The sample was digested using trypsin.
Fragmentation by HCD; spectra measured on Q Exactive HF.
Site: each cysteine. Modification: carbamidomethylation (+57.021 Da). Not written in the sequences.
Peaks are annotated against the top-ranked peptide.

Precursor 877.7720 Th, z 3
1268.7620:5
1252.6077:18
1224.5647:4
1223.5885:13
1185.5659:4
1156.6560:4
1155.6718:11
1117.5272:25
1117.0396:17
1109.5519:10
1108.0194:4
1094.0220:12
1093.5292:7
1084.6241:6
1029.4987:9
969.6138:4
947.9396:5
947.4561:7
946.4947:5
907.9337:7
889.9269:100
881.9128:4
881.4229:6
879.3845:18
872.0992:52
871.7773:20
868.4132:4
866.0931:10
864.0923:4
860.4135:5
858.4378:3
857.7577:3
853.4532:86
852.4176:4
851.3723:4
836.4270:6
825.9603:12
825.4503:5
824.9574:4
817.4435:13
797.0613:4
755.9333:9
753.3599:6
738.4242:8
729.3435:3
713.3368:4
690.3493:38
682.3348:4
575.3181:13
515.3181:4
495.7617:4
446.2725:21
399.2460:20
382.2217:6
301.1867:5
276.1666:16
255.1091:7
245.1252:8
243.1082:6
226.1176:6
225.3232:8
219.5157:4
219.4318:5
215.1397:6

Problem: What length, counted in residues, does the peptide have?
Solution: Peptide length = 21 residues.

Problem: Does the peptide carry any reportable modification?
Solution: No reportable modification.

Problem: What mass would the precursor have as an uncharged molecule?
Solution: 2630.294 Da, obtained as 3 × (m/z − 1.00728).

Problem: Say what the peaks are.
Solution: 446.2725 = y4, 575.3181 = y5 +E, 817.4435 = y7 +LE, 946.4947 = y8 +E, 1109.5519 = y9 +Y, 1223.5885 = y10 +N, 690.3493 = y11 2+ +R, 889.9269 = y14 2+ +HFD, 947.4561 = y15 2+ +D, 1117.0396 = y18 2+ +PLE, 797.0613 = y19 3+ +R, 399.2460 = b3 +NKR, 738.4242 = b6 +PLE, 853.4532 = b7 +D, 495.7617 = b8 2+ +H, 1252.6077 = b10 +FD, 907.9337 = b14 2+, 1093.5292 = b17 2+ +LEE, 1185.5659 = b19 2+ +AL, 245.1252 = y2-NH3, 881.4229 = y14-NH3 2+, 1108.0194 = y18-H2O 2+, 226.1176 = b2-NH3, 382.2217 = b3-NH3, 836.4270 = b7-NH3, 753.3599 = b12-NH3 2+, 871.7773 = p-H2O 3+, 872.0992 = p-NH3 3+, 1094.0220 = b17 2+ M+1

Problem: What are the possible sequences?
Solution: {"NKRPLEDHFDRNYELEEALSR": "99%"}